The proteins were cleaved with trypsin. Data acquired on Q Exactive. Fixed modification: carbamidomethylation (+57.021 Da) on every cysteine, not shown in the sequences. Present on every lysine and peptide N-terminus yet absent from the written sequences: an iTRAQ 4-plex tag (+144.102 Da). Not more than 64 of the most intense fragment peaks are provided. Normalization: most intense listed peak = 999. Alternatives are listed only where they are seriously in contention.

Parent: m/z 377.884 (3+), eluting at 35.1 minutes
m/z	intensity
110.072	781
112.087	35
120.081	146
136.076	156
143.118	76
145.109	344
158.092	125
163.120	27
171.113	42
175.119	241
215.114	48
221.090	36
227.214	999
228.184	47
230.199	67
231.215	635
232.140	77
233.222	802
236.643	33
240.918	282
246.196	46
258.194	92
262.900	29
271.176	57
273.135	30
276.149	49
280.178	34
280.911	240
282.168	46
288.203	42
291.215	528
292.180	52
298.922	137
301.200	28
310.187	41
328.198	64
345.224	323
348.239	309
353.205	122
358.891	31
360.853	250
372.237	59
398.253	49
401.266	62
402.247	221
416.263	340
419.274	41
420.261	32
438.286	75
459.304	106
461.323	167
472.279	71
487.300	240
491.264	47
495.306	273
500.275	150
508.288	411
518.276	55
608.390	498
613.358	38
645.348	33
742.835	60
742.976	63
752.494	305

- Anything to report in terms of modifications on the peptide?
  No reportable modification.

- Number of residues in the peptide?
  9 residues in total.

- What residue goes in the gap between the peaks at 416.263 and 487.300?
  Subtraction gives 71.037, which matches the residue mass of alanine (A) (71.037).

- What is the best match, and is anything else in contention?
  1) LTGAHYGLR - 0.99

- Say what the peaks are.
  imm(H) (110.072), y4 (508.288), cleaved tag (145.109), b3 (416.263), y3 (345.224), y1 (175.119), b4 (487.300), imm(Y) (136.076), y1-NH3 (158.092), a4 (459.304), b1 (258.194), a1 (230.199), y3-NH3 (328.198), y2-NH3 (271.176), b3-H2O (398.253), y4-NH3 (491.264), y2 (288.203), imm(R-NH3) (112.087), y5 (645.348)

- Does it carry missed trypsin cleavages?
  None.

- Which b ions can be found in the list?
  b1, b3 and b4.

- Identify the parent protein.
  Succinate dehydrogenase hydrophobic membrane anchor subunit (sdhD, A0A1D3ETR5), residues 6 to 14 (other genes whose proteins hold it: 1).